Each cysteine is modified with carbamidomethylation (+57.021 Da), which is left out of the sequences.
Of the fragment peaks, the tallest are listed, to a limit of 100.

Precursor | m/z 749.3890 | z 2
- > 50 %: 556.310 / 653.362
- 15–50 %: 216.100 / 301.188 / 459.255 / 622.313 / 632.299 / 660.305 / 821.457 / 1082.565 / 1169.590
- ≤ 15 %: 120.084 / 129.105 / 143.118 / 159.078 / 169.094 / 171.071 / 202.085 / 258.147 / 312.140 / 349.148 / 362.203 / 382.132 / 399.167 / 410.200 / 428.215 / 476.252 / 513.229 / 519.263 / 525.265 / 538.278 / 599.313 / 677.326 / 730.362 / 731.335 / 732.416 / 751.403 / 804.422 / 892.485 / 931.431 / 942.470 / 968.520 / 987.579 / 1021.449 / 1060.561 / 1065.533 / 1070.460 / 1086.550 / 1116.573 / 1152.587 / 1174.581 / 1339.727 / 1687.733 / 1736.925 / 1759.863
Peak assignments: 362.203 (y3 +SQK), 459.255 (y4 +P), 556.310 (y5 +P), 653.362 (y6 +P), 821.457 (y8 +AP), 968.520 (y9 +F), 1082.565 (y10 +N), 1169.590 (y11 +S), 159.078 (b2 +SA), 216.100 (b3 +G), 677.326 (b7), 942.470 (b10 +APP), 258.147 (y2-NH3), 804.422 (y8-NH3), 476.252 (y9-NH3^2), 1065.533 (y10-NH3), 513.229 (b6-NH3), 660.305 (b7-NH3), 730.362 (b8-H2O), 731.335 (b8-NH3), 349.148 (internal-SNF)
Top candidate: SAGISNFAPPPPSQK
Est. probability: 0.99
Elemental formula: C67H104N18O21 | Explained intensity: 69% | Backbone bonds with an ion: 10 of 14 | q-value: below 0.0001 | Measured neutral mass: 1496.763 Da

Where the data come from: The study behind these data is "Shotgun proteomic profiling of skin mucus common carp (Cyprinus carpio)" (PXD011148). The biological material was derived from Cyprinus carpio. Sample details: material: skin mucus; treatment: Ichthyophthirius multifiliis exposure by cohabitation; time: 9 days post-exposure; group: exposed 9 days. Proteolytic enzyme: trypsin. Instrument: TripleTOF 5600.